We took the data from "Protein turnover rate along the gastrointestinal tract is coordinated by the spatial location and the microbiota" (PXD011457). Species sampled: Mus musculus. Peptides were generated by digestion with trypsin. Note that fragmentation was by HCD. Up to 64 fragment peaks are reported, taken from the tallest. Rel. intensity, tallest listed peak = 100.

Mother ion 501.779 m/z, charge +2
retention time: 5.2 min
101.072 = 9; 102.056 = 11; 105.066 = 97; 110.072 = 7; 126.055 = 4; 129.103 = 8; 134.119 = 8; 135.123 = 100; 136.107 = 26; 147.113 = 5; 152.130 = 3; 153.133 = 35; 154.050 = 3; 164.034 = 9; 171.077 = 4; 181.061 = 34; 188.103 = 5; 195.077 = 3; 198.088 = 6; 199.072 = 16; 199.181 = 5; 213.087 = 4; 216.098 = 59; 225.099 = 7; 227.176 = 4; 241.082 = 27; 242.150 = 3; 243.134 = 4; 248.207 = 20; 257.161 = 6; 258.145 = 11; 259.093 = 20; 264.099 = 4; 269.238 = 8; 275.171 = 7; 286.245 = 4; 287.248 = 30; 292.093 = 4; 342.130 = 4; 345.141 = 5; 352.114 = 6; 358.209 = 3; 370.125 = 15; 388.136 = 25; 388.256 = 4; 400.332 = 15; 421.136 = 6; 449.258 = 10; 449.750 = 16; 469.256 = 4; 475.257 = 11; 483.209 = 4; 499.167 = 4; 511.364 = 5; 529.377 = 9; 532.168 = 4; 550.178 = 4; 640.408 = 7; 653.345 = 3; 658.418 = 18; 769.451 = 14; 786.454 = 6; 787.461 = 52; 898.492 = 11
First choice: SQEEELK[Label:13C(6)]K[Label:13C(6)]
Assignment confidence: confident, 99%
Competing matches: none found
PTMs: a heavy SILAC label on K7 and a heavy SILAC label on K8; Molecular formula: C29[13C]12H71N11O17; Monoisotopic mass: 1001.5432 Da; Explained intensity: 57%; Backbone bonds with an ion: 6 of 7; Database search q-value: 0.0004; Protein match: Potassium-transporting ATPase alpha chain 2 (Atp12a, Q9Z1W8); Organism: Mus musculus; Neutral mass: 1001.543 Da; Residues the ladder does not order: S1-Q2
Peak assignments:
- 153.133: y1
- 287.248: y2
- 400.332: y3
- 529.377: y4
- 658.418: y5
- 787.461: y6
- 216.098: b2
- 345.141: b3
- 135.123: y1-H2O
- 136.107: y1-NH3
- 269.238: y2-H2O
- 511.364: y4-H2O
- 640.408: y5-H2O
- 769.451: y6-H2O
- 898.492: y7-NH3
- 449.258: y7-H2O++
- 449.750: y7-NH3++
- 198.088: b2-H2O
- 199.072: b2-NH3
- 188.103: a2
- 370.125: int(EEE-H2O)
- 388.136: int(EEE)
- 101.072: imm(Q)
- 102.056: imm(E)